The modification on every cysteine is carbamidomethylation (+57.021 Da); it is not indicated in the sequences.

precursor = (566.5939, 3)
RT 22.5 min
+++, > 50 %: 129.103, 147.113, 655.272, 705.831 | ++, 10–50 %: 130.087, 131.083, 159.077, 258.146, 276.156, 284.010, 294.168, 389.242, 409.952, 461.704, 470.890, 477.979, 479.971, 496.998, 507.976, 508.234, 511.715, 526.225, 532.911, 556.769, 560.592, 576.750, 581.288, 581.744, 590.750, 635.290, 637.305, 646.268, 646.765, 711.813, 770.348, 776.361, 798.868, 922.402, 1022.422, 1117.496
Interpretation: TGEHRPEDEEELEK (confidence 0.99)
PTMs: none
Molecular formula: C69H108N20O30
Monoisotopic mass: 1696.7540 Da
Mass error: +3.4 ppm
Matched intensity: 77%
Backbone bonds with an ion: 11 of 13
Protein match: Metaxin-1 (MTX1, Q13505)
Species: Homo sapiens
Neutral mass: 1696.760 Da
Annotated peaks: 147.113 [y(1) +K] | 276.156 [y(2) +E] | 389.242 [y(3) +L] | 776.361 [y(6) +EEE] | 1117.496 [y(9) +PED] | 637.305 [y(10)^2 +R] | 705.831 [y(11)^2 +H] | 470.890 [y(11)^3] | 770.348 [y(12)^2 +E] | 798.868 [y(13)^2 +G] | 532.911 [y(13)^3] | 159.077 [b(2) +TG] | 581.288 [b(5) +EHR] | 922.402 [b(8) +PED] | 461.704 [b(8)^2] | 526.225 [b(9)^2 +E] | 590.750 [b(10)^2 +E] | 655.272 [b(11)^2 +E] | 711.813 [b(12)^2 +L] | 129.103 [y(1)-H2O] | 130.087 [y(1)-NH3] | 258.146 [y(2)-H2O] | 581.744 [b(10)-H2O^2] | 646.268 [b(11)-H2O^2] | 646.765 [b(11)-NH3^2] | 131.083 [a(2)] | 560.592 [precursor-H2O^3] | 294.168 [internal-HR]

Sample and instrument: Species: Homo sapiens. Precursors were fragmented using HCD.